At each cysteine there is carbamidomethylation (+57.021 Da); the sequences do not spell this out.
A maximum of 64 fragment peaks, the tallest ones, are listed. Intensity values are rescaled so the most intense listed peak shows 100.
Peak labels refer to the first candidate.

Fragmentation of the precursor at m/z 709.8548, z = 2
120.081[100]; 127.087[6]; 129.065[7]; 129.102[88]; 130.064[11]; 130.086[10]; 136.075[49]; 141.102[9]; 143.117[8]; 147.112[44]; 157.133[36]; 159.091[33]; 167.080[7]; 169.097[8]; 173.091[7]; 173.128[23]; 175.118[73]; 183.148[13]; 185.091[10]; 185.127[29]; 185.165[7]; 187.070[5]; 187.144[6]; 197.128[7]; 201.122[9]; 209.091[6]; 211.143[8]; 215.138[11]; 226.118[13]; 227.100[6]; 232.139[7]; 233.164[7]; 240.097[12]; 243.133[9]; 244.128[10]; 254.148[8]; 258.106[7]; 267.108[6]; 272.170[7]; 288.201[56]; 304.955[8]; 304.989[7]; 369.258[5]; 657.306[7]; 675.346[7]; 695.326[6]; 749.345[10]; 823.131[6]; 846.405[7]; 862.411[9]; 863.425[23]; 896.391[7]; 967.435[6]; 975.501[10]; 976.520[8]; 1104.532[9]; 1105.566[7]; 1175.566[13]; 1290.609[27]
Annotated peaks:
- 175.118: y1 +R
- 288.201: y2 +L
- 749.345: y5 +CWD
- 862.411: y6 +L
- 975.501: y7 +L
- 1104.532: y8 +E
- 1175.566: y9 +A
- 1290.609: y10 +D
- 244.128: b2 +KD
- 226.118: b2-H2O
- 227.100: b2-NH3
- 159.091: immonium W
Proposed peptides:
1. KDAELLCWDLR (confident)
Monoisotopic mass: 1417.7024 Da | Error: -5.2 ppm | Backbone bonds with an ion: 8 of 10 | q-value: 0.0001 | Taxon: Mus musculus | Observed mass: 1417.695 Da

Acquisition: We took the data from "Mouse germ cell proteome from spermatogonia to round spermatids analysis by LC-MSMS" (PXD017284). Sample origin: Mus musculus. The sample: material: male germ cells; fraction: fraction 2. Proteins were proteolysed with trypsin. The fragmentation method was HCD, and the measurements were made on Q Exactive HF.